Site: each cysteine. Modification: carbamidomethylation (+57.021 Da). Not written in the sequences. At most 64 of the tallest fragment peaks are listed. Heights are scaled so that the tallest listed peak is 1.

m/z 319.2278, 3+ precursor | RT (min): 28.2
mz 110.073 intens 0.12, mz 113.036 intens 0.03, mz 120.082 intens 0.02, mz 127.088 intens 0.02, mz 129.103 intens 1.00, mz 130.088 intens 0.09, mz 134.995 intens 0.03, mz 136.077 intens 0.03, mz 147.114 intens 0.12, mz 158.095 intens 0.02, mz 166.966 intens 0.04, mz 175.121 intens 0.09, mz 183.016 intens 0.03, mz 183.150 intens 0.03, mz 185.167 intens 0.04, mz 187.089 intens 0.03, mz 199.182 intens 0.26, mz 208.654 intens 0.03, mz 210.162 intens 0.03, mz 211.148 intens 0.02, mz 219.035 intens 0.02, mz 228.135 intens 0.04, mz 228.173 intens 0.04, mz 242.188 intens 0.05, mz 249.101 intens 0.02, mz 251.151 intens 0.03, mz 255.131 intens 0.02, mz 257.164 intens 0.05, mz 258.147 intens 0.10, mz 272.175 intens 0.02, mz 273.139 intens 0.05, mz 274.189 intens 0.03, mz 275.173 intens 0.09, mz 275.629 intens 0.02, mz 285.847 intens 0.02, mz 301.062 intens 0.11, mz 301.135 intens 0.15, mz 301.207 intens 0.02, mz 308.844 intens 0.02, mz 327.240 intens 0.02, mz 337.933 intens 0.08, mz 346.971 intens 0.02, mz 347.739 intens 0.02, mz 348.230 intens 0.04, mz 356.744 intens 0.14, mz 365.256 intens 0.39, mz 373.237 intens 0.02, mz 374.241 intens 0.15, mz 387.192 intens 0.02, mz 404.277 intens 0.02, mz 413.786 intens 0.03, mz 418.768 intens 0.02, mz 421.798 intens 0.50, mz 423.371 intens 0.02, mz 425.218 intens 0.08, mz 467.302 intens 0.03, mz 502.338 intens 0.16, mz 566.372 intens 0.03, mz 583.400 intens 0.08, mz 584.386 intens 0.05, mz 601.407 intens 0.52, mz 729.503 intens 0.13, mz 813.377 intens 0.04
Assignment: IIKVKVQK
Est. probability: 99%
Other contenders: n/a
Molecular formula: C45H86N12O10
Monoisotopic mass: 954.6590 Da
Error: +2.7 ppm
Organism: Homo sapiens
Order taken from the database: none
Fragment assignments:
mz 110.073 intens 0.12 <unknown>, mz 113.036 intens 0.03 <unknown>, mz 120.082 intens 0.02 <unknown>, mz 127.088 intens 0.02 <unknown>, mz 129.103 intens 1.00 <y1-18>, mz 130.088 intens 0.09 <y1-17>, mz 134.995 intens 0.03 <unknown>, mz 136.077 intens 0.03 <unknown>, mz 147.114 intens 0.12 <y1>, mz 158.095 intens 0.02 <unknown>, mz 166.966 intens 0.04 <unknown>, mz 175.121 intens 0.09 <unknown>, mz 183.016 intens 0.03 <unknown>, mz 183.150 intens 0.03 <unknown>, mz 185.167 intens 0.04 <unknown>, mz 187.089 intens 0.03 <unknown>, mz 199.182 intens 0.26 <a2>, mz 208.654 intens 0.03 <unknown>, mz 210.162 intens 0.03 <unknown>, mz 211.148 intens 0.02 <unknown>, mz 219.035 intens 0.02 <unknown>, mz 228.135 intens 0.04 <internal VQ>, mz 228.173 intens 0.04 <internal KV>, mz 242.188 intens 0.05 <internal IK>, mz 249.101 intens 0.02 <unknown>, mz 251.151 intens 0.03 <unknown>, mz 255.131 intens 0.02 <unknown>, mz 257.164 intens 0.05 <y2-18>, mz 258.147 intens 0.10 <y2-17>, mz 272.175 intens 0.02 <unknown>, mz 273.139 intens 0.05 <unknown>, mz 274.189 intens 0.03 <unknown>, mz 275.173 intens 0.09 <y2>, mz 275.629 intens 0.02 <unknown>, mz 285.847 intens 0.02 <unknown>, mz 301.062 intens 0.11 <unknown>, mz 301.135 intens 0.15 <unknown>, mz 301.207 intens 0.02 <y5^2>, mz 308.844 intens 0.02 <unknown>, mz 327.240 intens 0.02 <internal VKV>, mz 337.933 intens 0.08 <unknown>, mz 346.971 intens 0.02 <unknown>, mz 347.739 intens 0.02 <unknown>, mz 348.230 intens 0.04 <unknown>, mz 356.744 intens 0.14 <y6-17^2>, mz 365.256 intens 0.39 <y6^2>, mz 373.237 intens 0.02 <unknown>, mz 374.241 intens 0.15 <y3>, mz 387.192 intens 0.02 <unknown>, mz 404.277 intens 0.02 <unknown>, mz 413.786 intens 0.03 <unknown>, mz 418.768 intens 0.02 <unknown>, mz 421.798 intens 0.50 <y7^2>, mz 423.371 intens 0.02 <unknown>, mz 425.218 intens 0.08 <unknown>, mz 467.302 intens 0.03 <unknown>, mz 502.338 intens 0.16 <y4>, mz 566.372 intens 0.03 <unknown>, mz 583.400 intens 0.08 <unknown>, mz 584.386 intens 0.05 <y5-17>, mz 601.407 intens 0.52 <y5>, mz 729.503 intens 0.13 <y6>, mz 813.377 intens 0.04 <unknown>

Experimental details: Taxon: Homo sapiens. Digestion enzyme: trypsin. The fragmentation method was HCD.